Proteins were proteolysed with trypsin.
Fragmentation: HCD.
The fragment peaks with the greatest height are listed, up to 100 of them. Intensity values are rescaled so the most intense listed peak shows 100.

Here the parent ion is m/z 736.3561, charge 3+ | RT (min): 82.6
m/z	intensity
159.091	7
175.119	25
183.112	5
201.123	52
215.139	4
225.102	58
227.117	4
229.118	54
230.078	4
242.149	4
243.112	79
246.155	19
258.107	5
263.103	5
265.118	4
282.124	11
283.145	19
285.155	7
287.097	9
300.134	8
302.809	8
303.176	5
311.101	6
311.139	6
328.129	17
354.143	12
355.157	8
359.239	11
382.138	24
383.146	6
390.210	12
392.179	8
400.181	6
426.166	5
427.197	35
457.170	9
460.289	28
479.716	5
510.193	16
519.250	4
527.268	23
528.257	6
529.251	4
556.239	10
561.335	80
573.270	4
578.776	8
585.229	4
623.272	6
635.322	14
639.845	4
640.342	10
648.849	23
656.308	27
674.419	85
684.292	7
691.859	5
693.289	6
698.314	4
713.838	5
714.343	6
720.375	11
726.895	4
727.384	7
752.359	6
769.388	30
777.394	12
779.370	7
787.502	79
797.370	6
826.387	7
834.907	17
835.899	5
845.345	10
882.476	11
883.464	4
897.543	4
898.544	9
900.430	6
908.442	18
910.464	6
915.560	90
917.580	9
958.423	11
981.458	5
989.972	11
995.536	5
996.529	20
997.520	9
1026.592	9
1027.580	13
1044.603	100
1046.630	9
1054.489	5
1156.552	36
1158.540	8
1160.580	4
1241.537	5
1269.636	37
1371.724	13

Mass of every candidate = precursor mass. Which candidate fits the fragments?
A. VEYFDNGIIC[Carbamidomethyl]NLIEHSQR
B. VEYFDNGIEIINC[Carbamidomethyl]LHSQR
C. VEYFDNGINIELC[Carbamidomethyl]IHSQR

Answer: A (VEYFDNGIIC[Carbamidomethyl]NLIEHSQR).

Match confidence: near certain
Fragment assignments:
mz,ion
229.118,b2
201.123,a2
1269.636,y10
1156.552,y9
769.388,y6
656.308,y5
175.119,y1
527.268,y4
996.529,y8
908.442,y15^2
834.907,y14^2
635.322,y10^2
354.143,EHS internal
390.210,y3
777.394,y13^2
989.972,y16^2
720.375,y12^2
882.476,y7
287.097,DNG internal
578.776,y9^2
392.179,b3
285.155,NGI internal
826.387,y14-NH3^2
400.181,DNGI internal
900.430,b15-H2O^2
752.359,y6-NH3
981.458,y16-NH3^2
303.176,y2
691.859,y11^2
426.166,YFD internal
1054.489,y17^2